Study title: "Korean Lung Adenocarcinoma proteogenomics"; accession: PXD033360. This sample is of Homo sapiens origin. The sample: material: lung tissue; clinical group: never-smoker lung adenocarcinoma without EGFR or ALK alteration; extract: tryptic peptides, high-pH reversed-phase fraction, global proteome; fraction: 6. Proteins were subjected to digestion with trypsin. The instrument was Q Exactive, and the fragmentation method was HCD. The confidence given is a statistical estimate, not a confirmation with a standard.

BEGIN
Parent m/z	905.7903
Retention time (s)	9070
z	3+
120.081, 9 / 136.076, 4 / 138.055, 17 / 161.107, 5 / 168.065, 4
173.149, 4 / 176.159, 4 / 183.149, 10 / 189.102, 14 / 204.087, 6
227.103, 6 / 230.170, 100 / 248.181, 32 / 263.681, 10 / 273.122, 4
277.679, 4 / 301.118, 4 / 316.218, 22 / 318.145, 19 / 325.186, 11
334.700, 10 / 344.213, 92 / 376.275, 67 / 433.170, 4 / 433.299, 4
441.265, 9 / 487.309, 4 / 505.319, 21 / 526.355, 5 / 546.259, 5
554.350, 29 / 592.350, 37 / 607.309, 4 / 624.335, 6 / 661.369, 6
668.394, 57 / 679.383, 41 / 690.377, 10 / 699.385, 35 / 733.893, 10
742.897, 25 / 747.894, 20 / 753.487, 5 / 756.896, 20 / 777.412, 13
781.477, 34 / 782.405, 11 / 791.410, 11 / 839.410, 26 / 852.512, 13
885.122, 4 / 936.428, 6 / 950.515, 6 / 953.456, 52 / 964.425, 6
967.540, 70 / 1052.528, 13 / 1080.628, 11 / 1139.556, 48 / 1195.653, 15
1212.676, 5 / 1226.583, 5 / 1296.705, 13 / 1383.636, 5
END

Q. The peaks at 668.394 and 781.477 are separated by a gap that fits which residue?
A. gap=113.083; residue=leucine or isoleucine (L/I); residue mass=113.084

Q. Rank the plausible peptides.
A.
* [+229.1629]-NPLNLADLDM[+15.9949]FSSVNC[+57.0215]SSEK[+229.1629] (90%)

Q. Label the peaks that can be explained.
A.
| m/z | ion |
|---|---|
| 120.081 | imm F |
| 230.170 | tag ion |
| 316.218 | a1 |
| 325.186 | int PLN |
| 344.213 | b1 |
| 376.275 | y1 |
| 441.265 | b2 |
| 487.309 | y2-H2O |
| 505.319 | y2 |
| 526.355 | a3 |
| 554.350 | b3 |
| 592.350 | y3 |
| 624.335 | int PLNLAD |
| 661.369 | y4-H2O |
| 668.394 | b4 |
| 679.383 | y4 |
| 753.487 | a5 |
| 781.477 | b5 |
| 839.410 | y5 |
| 852.512 | b6 |
| 936.428 | y6-NH3 |
| 950.515 | b7-NH3 |
| 953.456 | y6 |
| 967.540 | b7 |
| 1052.528 | y7 |
| 1080.628 | b8 |
| 1139.556 | y8 |
| 1195.653 | b9 |
| 1226.583 | y9 |

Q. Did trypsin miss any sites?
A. None present.